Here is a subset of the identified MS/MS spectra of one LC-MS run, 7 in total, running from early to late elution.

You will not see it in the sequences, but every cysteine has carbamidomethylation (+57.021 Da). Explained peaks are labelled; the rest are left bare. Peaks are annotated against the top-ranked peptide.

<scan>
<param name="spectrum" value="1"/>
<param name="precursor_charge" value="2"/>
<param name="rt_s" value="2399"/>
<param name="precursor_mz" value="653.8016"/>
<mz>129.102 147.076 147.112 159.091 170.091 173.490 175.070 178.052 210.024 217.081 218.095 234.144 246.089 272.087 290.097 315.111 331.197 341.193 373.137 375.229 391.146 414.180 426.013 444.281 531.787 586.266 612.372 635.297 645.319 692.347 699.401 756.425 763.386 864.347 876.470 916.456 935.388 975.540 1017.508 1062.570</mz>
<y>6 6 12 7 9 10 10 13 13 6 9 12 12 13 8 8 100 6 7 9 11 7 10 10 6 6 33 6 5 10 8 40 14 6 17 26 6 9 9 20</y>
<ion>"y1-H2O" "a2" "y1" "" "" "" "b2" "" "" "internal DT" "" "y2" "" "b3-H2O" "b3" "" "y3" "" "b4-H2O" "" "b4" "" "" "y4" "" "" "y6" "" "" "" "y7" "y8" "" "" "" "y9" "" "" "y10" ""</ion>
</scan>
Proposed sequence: SSDTCGSPALPSK, 99%

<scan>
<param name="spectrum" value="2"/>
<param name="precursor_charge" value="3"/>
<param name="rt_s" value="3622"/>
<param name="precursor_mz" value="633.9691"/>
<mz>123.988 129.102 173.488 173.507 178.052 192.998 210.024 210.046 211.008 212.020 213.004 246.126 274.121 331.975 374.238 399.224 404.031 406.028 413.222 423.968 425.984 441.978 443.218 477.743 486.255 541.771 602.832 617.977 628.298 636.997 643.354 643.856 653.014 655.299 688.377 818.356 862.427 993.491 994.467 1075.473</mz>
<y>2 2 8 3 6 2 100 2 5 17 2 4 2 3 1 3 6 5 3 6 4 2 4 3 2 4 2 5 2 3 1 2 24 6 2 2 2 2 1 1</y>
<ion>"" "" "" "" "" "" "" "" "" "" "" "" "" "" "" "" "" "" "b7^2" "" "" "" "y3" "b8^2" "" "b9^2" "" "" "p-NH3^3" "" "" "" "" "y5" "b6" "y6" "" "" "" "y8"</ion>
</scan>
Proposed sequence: FRDVLGHEQYPDHMR, 90%

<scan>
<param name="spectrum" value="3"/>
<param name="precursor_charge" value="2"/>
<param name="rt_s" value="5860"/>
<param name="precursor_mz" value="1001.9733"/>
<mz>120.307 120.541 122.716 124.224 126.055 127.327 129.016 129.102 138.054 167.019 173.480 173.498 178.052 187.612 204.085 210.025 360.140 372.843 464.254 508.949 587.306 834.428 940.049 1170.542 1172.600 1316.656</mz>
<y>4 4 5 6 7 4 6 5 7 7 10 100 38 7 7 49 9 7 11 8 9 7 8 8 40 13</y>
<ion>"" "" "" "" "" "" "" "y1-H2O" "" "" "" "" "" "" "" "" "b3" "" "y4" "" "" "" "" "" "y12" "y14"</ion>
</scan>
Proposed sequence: TEEAQQGSPGPSGALESMVK, 90%

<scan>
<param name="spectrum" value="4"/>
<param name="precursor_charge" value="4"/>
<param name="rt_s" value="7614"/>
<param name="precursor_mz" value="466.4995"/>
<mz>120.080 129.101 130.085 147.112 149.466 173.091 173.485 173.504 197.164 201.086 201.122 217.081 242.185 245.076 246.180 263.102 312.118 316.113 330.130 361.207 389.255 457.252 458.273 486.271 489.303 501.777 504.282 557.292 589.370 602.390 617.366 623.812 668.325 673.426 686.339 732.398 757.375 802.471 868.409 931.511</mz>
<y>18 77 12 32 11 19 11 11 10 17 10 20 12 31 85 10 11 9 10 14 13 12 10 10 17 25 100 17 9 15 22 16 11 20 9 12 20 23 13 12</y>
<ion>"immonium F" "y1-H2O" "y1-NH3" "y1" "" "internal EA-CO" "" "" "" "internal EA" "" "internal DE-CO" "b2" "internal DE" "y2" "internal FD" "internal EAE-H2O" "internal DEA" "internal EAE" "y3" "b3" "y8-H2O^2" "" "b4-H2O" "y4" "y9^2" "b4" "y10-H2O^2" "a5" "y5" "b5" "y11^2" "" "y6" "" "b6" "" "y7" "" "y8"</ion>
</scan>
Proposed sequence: KIFDIDEAEEAIKDVK, 99%

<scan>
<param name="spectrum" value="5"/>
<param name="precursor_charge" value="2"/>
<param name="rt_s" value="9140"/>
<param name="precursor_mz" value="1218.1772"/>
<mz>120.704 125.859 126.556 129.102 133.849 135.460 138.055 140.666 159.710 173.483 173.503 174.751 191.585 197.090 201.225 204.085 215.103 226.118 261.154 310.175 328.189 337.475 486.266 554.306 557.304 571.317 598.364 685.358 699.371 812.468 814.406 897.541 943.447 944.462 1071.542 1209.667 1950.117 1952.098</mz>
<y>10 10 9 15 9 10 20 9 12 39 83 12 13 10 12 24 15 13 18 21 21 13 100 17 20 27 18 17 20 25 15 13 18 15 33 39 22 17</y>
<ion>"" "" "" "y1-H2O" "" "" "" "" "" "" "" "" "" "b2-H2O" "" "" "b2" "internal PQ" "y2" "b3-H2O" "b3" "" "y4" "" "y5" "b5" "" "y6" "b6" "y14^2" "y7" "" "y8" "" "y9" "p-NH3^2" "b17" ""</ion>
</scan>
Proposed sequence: [Acetyl]-ATLKDQLIVNLLKEEQAPQNK, 99%

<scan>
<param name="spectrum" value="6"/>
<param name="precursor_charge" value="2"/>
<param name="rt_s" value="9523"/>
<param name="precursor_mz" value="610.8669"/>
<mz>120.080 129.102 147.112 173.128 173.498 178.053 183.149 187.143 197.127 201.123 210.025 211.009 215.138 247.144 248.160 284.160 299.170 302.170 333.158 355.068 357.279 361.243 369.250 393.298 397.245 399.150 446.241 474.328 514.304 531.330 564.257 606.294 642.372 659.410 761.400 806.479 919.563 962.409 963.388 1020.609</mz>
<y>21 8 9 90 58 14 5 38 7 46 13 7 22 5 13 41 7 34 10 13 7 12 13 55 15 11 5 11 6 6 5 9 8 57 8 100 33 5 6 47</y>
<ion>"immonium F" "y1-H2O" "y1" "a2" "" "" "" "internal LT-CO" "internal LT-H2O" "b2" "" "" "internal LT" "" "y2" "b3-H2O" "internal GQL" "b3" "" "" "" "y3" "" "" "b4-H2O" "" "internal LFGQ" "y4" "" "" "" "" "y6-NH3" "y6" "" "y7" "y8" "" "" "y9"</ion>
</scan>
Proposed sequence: SLTLFGQLLTK, 99%

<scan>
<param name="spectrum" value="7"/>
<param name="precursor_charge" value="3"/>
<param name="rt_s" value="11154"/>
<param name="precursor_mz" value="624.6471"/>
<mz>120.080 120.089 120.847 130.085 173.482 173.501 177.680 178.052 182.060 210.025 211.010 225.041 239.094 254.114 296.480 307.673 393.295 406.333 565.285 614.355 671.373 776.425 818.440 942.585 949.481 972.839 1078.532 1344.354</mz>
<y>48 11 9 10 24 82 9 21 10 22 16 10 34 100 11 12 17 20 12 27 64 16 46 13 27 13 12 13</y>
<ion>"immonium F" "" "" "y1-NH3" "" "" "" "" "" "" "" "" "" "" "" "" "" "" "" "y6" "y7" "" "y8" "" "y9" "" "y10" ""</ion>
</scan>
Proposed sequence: EFIGSFLEMFGPEGALK, 90%

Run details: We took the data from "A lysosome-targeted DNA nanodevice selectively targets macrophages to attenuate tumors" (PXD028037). The sample under study is from Mus musculus. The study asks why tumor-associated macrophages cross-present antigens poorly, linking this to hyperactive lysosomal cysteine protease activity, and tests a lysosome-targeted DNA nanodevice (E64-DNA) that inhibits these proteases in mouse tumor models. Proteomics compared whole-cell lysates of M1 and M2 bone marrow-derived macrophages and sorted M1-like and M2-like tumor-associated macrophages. The protein sample was treated with trypsin for digestion. For these measurements the instrument was Orbitrap Fusion Lumos and fragmentation was done by HCD.